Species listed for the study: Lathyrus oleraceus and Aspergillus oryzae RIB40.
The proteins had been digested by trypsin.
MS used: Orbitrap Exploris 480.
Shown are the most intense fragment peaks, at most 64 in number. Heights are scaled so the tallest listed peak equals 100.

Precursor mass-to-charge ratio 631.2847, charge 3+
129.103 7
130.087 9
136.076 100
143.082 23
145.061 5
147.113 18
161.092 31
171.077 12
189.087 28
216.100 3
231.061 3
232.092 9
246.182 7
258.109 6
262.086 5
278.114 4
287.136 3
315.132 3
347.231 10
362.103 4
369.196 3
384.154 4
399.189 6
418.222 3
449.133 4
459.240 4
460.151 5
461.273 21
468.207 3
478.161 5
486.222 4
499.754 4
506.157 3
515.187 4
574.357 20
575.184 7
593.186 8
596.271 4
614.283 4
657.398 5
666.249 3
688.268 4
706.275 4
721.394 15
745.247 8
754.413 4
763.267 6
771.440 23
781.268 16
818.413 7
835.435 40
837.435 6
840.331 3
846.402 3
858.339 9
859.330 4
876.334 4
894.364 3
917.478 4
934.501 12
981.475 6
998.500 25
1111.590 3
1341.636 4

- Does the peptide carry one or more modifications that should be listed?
  Yes, this peptide carries oxidation on M12.

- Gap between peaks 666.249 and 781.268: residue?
  Observed 115.019, residue mass 115.027, matched to aspartate (D).

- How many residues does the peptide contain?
  Its length is 17 residues.

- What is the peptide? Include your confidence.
  STSGSMDDLYNM[Oxidation]INTVK (0.99)

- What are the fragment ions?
  129.103 y1-H2O | 130.087 y1-NH3 | 136.076 Y immonium | 145.061 SG internal | 147.113 y1 | 161.092 a2 | 171.077 b2-H2O | 189.087 b2 | 216.100 NT internal | 231.061 DD internal | 232.092 SGS internal | 246.182 y2 | 258.109 b3-H2O | 262.086 NM[Oxidation] internal | 278.114 YN internal | 315.132 b4-H2O | 347.231 y3 | 362.103 MDD internal | 418.222 y7^2 | 449.133 SMDD internal | 461.273 y4 | 499.754 y8^2 | 574.357 y5 | 657.398 y6-CH4SO | 666.249 b7 | 721.394 y6 | 771.440 y7-CH4SO | 781.268 b8 | 818.413 y7-NH3 | 835.435 y7 | 934.501 y8-CH4SO | 981.475 y8-NH3 | 998.500 y8 | 1111.590 y9 | 1341.636 y11

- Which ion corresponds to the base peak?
  For m/z 136.076, the assignment is Y immonium: the immonium ion of tyrosine.

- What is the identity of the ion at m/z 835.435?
  m/z: 835.435 | Ion: y7 | Description: the last 7 residues (NMINTVK), charge 1+

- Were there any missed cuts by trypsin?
  Zero missed sites.